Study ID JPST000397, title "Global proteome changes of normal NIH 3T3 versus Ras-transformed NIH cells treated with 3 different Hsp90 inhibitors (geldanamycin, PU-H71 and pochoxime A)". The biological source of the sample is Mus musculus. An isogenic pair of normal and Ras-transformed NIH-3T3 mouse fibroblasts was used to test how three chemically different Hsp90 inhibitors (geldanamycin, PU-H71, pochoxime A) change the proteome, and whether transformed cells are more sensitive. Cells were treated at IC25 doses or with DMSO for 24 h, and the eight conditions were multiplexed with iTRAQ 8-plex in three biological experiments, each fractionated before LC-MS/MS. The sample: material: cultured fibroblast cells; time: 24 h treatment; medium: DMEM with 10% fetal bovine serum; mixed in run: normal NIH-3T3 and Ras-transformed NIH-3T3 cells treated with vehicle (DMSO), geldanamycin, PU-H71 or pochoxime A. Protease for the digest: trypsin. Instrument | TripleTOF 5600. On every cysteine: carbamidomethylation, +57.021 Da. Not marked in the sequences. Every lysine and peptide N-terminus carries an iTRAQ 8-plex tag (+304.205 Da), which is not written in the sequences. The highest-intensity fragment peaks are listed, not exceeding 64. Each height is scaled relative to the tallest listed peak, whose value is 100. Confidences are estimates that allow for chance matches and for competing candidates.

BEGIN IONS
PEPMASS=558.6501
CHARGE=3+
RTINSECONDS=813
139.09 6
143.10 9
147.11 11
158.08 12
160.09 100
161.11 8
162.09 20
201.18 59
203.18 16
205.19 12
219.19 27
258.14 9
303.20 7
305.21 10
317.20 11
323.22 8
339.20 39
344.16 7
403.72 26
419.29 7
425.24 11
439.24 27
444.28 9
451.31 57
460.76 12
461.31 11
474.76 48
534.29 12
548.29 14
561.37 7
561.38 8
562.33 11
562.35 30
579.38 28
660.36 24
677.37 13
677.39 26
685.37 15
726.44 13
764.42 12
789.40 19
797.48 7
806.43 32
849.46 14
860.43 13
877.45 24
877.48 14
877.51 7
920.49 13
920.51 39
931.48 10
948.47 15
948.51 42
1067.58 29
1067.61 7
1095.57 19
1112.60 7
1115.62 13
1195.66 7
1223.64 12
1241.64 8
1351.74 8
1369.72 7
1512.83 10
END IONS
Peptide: RTDEAAFQK - near certain
PTMs: only the fixed ones | Theoretical neutral mass: 1672.9358 Da | Precursor mass error: -4.4 ppm | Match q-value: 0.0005 | Protein's organism: Mus musculus | Observed mass: 1672.928 Da
Fragment annotation:
  451.31 y1
  474.76 b6++
  948.51 b6
  339.20 b3++
  920.51 a6
  806.43 b4
  562.35 b2
  1067.58 a7
  579.38 y2
  439.24 b5++
  403.72 b4++
  677.39 b3
  660.36 b3-NH3
  1095.57 b7
  789.40 b4-NH3
  877.48 b5
  548.29 b7++
  726.44 y3
  860.43 b5-NH3
  1223.64 b8
  461.31 b1
  305.21 intact tag
  931.48 b6-NH3
  1112.60 y7
  561.37 y2-H2O
  797.48 y4